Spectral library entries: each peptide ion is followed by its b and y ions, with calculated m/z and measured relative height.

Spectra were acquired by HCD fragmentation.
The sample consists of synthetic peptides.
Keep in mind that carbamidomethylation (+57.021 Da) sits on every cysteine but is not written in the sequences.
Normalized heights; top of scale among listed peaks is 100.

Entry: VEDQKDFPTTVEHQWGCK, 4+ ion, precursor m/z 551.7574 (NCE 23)
229.118 : 15 = b2
307.143 : 1 = y2
344.145 : 2 = b3
364.165 : 1 = y3
408.185 : 1 = y6++
431.701 : 4 = b7++
448.212 : 20 = y11+++
472.706 : 1 = y7++
522.240 : 4 = y8++
530.751 : 1 = b9++
550.244 : 1 = y4
552.262 : 100 = b14+++
572.764 : 10 = y9++
578.275 : 2 = y14+++
614.288 : 1 = b15+++
620.961 : 6 = y15+++
623.288 : 15 = y10++
659.304 : 59 = y16+++
671.814 : 30 = y11++
678.303 : 3 = y5
702.318 : 41 = y17+++
715.326 : 5 = b6
745.348 : 3 = y12++
802.862 : 3 = y13++
815.362 : 1 = y6
862.394 : 9 = b7
866.909 : 1 = y14++
944.404 : 1 = y7

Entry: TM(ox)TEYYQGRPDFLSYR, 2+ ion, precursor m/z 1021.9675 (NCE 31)
175.119 : 31 = y1
249.090 : 7 = b2
338.182 : 7 = y2
350.138 : 4 = b3
425.214 : 8 = y3
479.181 : 3 = b4
538.298 : 5 = y4
555.788 : 4 = y9++
619.817 : 5 = y10++
642.244 : 2 = b5
685.367 : 100 = y5
701.349 : 7 = y11++
782.881 : 46 = y12++
809.864 : 3 = b13++
847.402 : 20 = y13++
897.446 : 40 = y7
897.926 : 14 = y14++
1146.488 : 4 = b9
1358.568 : 15 = b11
1564.754 : 2 = y12

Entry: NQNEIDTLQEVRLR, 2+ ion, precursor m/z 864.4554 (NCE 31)
175.119 : 36 = y1
243.109 : 28 = b2
288.203 : 11 = y2
486.194 : 22 = b4
507.806 : 100 = y8++
543.373 : 12 = y4
599.278 : 7 = b5
621.862 : 24 = y10++
714.305 : 13 = b6
743.405 : 13 = y12++
800.474 : 6 = y6
807.434 : 11 = y13++
815.353 : 6 = b7
1014.605 : 36 = y8
1129.632 : 14 = y9
1242.716 : 6 = y10
1440.708 : 6 = b12
1553.792 : 8 = b13

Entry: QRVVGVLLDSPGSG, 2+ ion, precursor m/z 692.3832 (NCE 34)
163.071 : 7 = y2
220.093 : 6 = y3
285.167 : 4 = b2
317.146 : 100 = y4
376.742 : 4 = b7++
384.235 : 4 = b3
404.178 : 18 = y5
433.285 : 1 = b8++
483.304 : 8 = b4
490.798 : 3 = b9++
534.314 : 2 = b10++
540.325 : 5 = b5
639.394 : 28 = b6
745.373 : 1 = y8
752.478 : 33 = b7
865.562 : 17 = b8
980.589 : 75 = b9
1067.621 : 42 = b10
1221.695 : 2 = b12

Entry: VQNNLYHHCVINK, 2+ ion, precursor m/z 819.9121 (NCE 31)
147.113 : 18 = y1
228.134 : 59 = b2
261.156 : 100 = y2
342.177 : 26 = b3
374.240 : 43 = y3
456.220 : 20 = b4
473.308 : 16 = y4
569.304 : 17 = b5
583.762 : 56 = b9++
592.306 : 6 = y9++
633.296 : 50 = b10++
649.327 : 7 = y10++
689.838 : 14 = b11++
706.349 : 21 = y11++
732.367 : 6 = b6
746.859 : 22 = b12++
770.378 : 54 = y12++
770.398 : 54 = y6
869.426 : 17 = b7
907.457 : 40 = y7
1006.485 : 16 = b8
1070.520 : 43 = y8
1166.516 : 31 = b9
1183.604 : 8 = y9
1265.584 : 31 = b10
1297.647 : 7 = y10
1378.668 : 20 = b11
1411.690 : 27 = y11

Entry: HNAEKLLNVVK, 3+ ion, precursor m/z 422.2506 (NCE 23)
147.113 : 61 = y1
246.181 : 17 = y2
252.109 : 27 = b2
290.646 : 10 = b5++
323.146 : 14 = b3
343.234 : 35 = y6++
345.250 : 7 = y3
347.188 : 59 = b6++
403.730 : 20 = b7++
407.281 : 19 = y7++
452.189 : 57 = b4
459.293 : 52 = y4
460.751 : 15 = b8++
471.803 : 3 = y8++
507.321 : 33 = y9++
510.285 : 69 = b9++
559.819 : 52 = b10++
564.343 : 82 = y10++
572.377 : 100 = y5
580.284 : 51 = b5
685.461 : 56 = y6
693.368 : 10 = b6
806.452 : 2 = b7
813.556 : 3 = y7

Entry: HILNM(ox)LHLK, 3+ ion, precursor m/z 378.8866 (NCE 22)
147.113 : 39 = y1
199.132 : 10 = y3++
239.642 : 10 = b4++
251.150 : 100 = b2
255.674 : 6 = y4++
260.197 : 50 = y2
313.160 : 56 = b5++
329.191 : 18 = y5++
364.234 : 38 = b3
386.213 : 14 = y6++
397.256 : 80 = y3
438.231 : 69 = b7++
442.755 : 59 = y7++
478.277 : 84 = b4
494.773 : 21 = b8++
499.297 : 29 = y8++
510.340 : 49 = y4
625.313 : 35 = b5
657.375 : 15 = y5
738.397 : 17 = b6
771.418 : 20 = y6
875.456 : 2 = b7
884.502 : 3 = y7

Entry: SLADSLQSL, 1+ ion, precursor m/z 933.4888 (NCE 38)
132.102 : 17 = y1
201.123 : 100 = b2
219.134 : 7 = y2
272.160 : 24 = b3
347.193 : 3 = y3
387.187 : 24 = b4
474.219 : 18 = b5
587.304 : 4 = b6

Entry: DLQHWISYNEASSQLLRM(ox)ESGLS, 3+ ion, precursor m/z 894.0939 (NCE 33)
106.050 : 17 = y1
110.071 : 34 = Imm-H
219.134 : 28 = y2
229.118 : 28 = b2
357.177 : 12 = b3
494.236 : 49 = b4
579.272 : 12 = b9++
643.794 : 38 = b10++
679.312 : 14 = b11++
680.315 : 75 = b5
793.399 : 100 = b6
795.367 : 29 = y7
880.431 : 29 = b7
886.916 : 16 = b15++
908.451 : 21 = y8
1021.508 : 33 = b17++
1021.535 : 33 = y9
1043.495 : 14 = b8
1157.537 : 20 = b9
1159.547 : 22 = b19++
1231.574 : 38 = b21++